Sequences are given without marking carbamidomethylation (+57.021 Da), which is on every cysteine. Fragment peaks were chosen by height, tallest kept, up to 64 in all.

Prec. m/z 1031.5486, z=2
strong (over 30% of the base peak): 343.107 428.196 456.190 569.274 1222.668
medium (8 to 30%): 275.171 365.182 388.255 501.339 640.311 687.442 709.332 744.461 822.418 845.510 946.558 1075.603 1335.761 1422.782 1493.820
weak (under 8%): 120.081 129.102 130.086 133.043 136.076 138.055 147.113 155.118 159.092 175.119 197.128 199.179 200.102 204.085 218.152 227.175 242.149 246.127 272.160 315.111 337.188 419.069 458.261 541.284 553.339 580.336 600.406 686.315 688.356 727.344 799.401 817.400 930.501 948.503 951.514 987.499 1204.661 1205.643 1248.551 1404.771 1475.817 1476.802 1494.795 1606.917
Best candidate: (-17.03)-QACILASIFETTGSVLLGAK
Confidence in the match: high, 99%
Molecular formula: C92H152N22O29S; Calculated mass: 2061.0816 Da; Mass error: +0.5 ppm; Intensity explained: 90%; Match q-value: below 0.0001; Protein match: Sodium-dependent phosphate transporter 2 (Slc20a2, Q80UP8); Protein positions: 46-65; Taxon: Mus musculus; Residues the ladder does not order: Q1-C3
Annotated peaks: 147.113 -> y(1); 218.152 -> y(2); 275.171 -> y(3); 388.255 -> y(4); 501.339 -> y(5); 600.406 -> y(6); 687.442 -> y(7); 744.461 -> y(8); 845.510 -> y(9); 946.558 -> y(10); 1075.603 -> y(11); 1222.668 -> y(12); 1335.761 -> y(13); 1422.782 -> y(14); 1493.820 -> y(15); 1606.917 -> y(16); 343.107 -> b(3); 456.190 -> b(4); 569.274 -> b(5); 640.311 -> b(6); 727.344 -> b(7); 987.499 -> b(9); 129.102 -> y(1)-H2O; 130.086 -> y(1)-NH3; 1204.661 -> y(12)-H2O; 1205.643 -> y(12)-NH3; 1404.771 -> y(14)-H2O; 1475.817 -> y(15)-H2O; 1476.802 -> y(15)-NH3; 709.332 -> b(7)-H2O; 822.418 -> b(8)-H2O; 315.111 -> a(3); 428.196 -> a(4); 541.284 -> a(5); 199.179 -> int(IL-CO); 227.175 -> int(IL); 242.149 -> int(LGA); 272.160 -> int(LAS); 120.081 -> imm. F; 133.043 -> imm. C(cam)

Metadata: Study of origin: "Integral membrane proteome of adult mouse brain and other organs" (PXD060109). Sample from Mus musculus. Sample details: genotype: wild type; material: forebrain; extract: integral membrane fraction (carbonate-extracted); time: adult. Enzymatic digestion was performed using trypsin.